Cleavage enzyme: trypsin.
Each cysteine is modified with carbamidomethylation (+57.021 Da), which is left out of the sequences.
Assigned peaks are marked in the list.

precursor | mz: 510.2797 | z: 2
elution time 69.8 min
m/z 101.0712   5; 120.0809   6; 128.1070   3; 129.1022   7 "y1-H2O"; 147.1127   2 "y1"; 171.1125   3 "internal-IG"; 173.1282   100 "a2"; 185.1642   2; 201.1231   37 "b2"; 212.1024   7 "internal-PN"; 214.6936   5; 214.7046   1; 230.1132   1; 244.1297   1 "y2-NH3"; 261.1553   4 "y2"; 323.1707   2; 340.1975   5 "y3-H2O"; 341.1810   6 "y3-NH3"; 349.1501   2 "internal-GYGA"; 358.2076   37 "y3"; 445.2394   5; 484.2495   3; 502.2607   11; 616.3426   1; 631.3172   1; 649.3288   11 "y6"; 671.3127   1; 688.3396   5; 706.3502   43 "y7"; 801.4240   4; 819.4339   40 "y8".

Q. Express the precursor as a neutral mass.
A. 1018.545 Da, from (m/z − 1.00728) × 2.

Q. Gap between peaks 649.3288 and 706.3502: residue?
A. The residue mass of glycine (G) is 57.0215, which matches the gap of 57.0214.

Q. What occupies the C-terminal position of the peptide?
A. K = lysine.

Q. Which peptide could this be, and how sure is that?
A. TVIGYGAPNK, 99%

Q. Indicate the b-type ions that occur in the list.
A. b2.

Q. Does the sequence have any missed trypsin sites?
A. None.

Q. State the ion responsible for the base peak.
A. m/z 173.1282 is identified as a2, representing the first 2 residues (TV), charge 1+, minus CO.